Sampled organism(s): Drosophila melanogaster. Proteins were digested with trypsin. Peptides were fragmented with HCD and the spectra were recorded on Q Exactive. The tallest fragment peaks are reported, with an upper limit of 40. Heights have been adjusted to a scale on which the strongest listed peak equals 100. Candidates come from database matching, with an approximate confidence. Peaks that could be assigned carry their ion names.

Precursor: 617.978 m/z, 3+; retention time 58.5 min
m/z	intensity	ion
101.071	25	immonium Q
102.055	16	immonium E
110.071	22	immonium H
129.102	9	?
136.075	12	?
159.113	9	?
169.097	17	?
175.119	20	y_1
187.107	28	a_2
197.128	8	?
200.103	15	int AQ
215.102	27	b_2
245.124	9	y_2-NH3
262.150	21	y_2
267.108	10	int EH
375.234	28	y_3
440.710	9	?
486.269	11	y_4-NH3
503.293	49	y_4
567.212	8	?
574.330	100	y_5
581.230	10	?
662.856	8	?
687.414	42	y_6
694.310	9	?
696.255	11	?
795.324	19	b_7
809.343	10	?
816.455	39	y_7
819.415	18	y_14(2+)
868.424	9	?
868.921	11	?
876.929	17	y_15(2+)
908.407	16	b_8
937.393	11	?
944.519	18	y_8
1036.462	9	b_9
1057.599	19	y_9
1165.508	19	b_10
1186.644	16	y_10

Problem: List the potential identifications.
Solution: VDGQEHELQELAQISR
Chance of being right: 0.99

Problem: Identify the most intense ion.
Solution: At m/z 574.330 the ion is y_5, which denotes the last 5 residues (AQISR), charge 1+.

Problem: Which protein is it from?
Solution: Ribosome-recycling factor, mitochondrial (mRRF1, Q8T0M6), residues 115 to 130.

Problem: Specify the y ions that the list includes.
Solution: y1, y2, y3, y4, y5, y6, y7, y8, y9, y10, y14 and y15.